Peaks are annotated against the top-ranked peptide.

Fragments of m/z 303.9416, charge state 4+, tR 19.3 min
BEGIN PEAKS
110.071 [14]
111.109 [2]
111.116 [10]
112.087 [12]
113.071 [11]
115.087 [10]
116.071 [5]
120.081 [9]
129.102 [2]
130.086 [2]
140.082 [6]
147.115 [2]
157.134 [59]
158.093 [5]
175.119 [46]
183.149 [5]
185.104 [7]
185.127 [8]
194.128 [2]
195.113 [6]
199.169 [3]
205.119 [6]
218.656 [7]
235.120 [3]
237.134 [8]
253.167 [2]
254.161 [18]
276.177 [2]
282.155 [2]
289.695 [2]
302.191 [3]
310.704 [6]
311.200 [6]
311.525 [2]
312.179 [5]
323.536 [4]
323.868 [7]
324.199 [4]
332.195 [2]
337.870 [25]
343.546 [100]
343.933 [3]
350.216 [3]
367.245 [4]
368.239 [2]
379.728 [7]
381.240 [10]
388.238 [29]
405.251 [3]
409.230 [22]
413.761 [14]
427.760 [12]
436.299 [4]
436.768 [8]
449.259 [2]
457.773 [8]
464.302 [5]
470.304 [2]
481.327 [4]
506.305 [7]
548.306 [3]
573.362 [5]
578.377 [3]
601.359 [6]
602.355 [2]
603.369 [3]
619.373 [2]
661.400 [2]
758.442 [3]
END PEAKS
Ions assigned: 110.07 Imm-H, 112.09 Imm-R-NH3, 157.13 a2, 158.09 y1-NH3, 175.12 y1, 185.13 b2, 205.12 y3²⁺, 235.12 int(PH), 254.16 int(PR), 311.20 y7³⁺, 312.18 y2, 343.55 y8³⁺, 367.25 int(LPR), 379.73 y6-NH3²⁺, 381.24 y9³⁺, 388.24 y6²⁺, 409.23 y3, 457.77 y7-NH3²⁺, 506.31 y8-NH3²⁺, 548.31 y4-NH3, 601.36 int(PIRPH), 758.44 y6-NH3
Top candidate: ALPRPIRPHR (0.99)
Molecular formula: C54H93N21O11
Calculated monoisotopic mass: 1211.7363 Da
Precursor error: +0.8 ppm
Intensity explained: 62%
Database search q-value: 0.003
Protein match: TBC1 domain family member 9B (TBC1D9B, Q66K14)
Protein's organism: Homo sapiens
Order taken from the database: P5-R7

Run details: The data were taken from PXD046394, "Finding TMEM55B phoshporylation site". Organism: Homo sapiens. Conditions of this sample: strain: U2OS; material: cells; genotype: TMEM55B wild type-GFP expression (adenovirus); treatment: sodium arsenite; dose: 300 µM; time: 2 h; extract: GFP pull-down, gel band, chymotrypsin digest. Acquisition: HCD on Orbitrap Fusion Lumos.